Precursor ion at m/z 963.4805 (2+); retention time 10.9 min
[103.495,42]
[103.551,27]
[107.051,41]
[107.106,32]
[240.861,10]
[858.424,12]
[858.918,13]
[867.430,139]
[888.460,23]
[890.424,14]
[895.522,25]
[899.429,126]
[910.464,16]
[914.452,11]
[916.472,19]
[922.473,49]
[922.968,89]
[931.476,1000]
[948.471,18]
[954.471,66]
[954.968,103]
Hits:
  SPLAQM[+15.9949]EEERREHVAK 0.60
Identified fragments: 890.424 b15++, 895.522 y7+, 931.476 precursor-CH4SO++, 954.471 precursor-H2O++, 954.968 precursor-NH3++

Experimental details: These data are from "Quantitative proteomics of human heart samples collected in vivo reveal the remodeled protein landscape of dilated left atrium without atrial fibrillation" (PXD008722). The sample was obtained from Homo sapiens. Sample details: material: right atrium biopsy; clinical group: mitral valve regurgitation; fraction: 8. The proteins were cleaved with trypsin. Fragment spectra were generated by HCD and measured on Q Exactive.